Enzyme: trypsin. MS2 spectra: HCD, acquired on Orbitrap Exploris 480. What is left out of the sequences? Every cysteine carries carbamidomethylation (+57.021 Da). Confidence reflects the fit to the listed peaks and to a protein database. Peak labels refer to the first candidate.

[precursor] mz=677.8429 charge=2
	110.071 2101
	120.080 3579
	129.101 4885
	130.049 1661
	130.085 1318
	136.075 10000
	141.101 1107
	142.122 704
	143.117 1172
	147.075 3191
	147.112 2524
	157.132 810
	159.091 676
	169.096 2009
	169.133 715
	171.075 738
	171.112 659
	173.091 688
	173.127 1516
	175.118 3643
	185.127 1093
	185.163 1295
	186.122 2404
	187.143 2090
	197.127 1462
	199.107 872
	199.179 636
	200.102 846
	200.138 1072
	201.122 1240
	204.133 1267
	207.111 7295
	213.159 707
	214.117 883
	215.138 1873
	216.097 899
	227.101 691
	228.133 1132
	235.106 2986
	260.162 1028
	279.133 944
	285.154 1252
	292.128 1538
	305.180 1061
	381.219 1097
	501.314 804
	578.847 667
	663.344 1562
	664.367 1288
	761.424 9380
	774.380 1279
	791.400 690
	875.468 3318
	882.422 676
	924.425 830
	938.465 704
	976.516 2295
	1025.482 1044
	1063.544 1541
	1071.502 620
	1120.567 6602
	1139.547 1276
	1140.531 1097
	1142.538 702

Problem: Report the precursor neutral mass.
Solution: Multiplying (m/z − 1.00728) by 2 gives a neutral mass of 1353.671 Da.

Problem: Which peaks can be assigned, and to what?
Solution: y1 +R at 175.12, y4 +NLV at 501.31, y5 +Y at 664.37, y6 +P at 761.42, y6²⁺ at 381.22, y7 +N at 875.47, y8 +T at 976.52, y9 +S at 1063.54, y10 +G at 1120.57, b2 +AY at 235.11, b3 +G at 292.13, a2 at 207.11, internal LV-CO at 185.16, internal NL-CO at 200.14, internal LV at 213.16, internal TN at 216.10, internal NL at 228.13, imm Y at 136.08

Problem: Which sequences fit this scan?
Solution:
* AYGSTNPYNLVR - firm, 99%

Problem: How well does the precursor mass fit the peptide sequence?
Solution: Expected m/z 677.8411; deviation +2.6 ppm.

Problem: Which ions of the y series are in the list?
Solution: y1, y4, y5, y6, y7, y8, y9 and y10.

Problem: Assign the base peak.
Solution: The signal at m/z 136.075 is annotated imm Y: the immonium ion of tyrosine.